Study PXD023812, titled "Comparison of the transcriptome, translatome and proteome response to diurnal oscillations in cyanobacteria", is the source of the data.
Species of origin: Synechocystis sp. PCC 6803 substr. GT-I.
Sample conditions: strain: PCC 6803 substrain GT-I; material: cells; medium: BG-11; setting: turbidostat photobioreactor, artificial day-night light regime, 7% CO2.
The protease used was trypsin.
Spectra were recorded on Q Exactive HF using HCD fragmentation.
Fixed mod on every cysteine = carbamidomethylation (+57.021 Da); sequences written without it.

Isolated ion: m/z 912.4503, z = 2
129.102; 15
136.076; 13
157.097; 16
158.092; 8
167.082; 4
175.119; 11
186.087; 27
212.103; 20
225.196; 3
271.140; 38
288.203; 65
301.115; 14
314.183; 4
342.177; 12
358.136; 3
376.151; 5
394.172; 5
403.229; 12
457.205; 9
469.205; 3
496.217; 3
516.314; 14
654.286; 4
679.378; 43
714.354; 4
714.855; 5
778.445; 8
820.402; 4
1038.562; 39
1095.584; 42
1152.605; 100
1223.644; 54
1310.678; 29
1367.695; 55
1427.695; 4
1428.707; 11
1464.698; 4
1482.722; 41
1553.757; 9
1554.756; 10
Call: GVNADGSAGGPYVYLDLR, secure, 99%
Formula: C80H122N22O27
Bonds covered: 15 of 17
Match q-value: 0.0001
Protein: Succinate dehydrogenase flavoprotein subunit (frdA, P73479)
Position in protein: 293-310
Measured neutral mass: 1822.886 Da
Assignments: 129.102: a2, 136.076: Imm-Y, 157.097: b2, 158.092: y1-17, 175.119: y1, 186.087: NA internal, 212.103: GGP internal, 271.140: b3, 288.203: y2, 301.115: NAD internal, 314.183: a4, 342.177: b4, 358.136: NADG internal, 403.229: y3, 457.205: b5, 496.217: b6-18, 516.314: y4, 654.286: b8-18, 679.378: y5, 778.445: y6, 1038.562: y8, 1095.584: y9, 1152.605: y10, 1223.644: y11, 1310.678: y12, 1367.695: y13, 1482.722: y14, 1553.757: y15, 1554.756: y15 M+1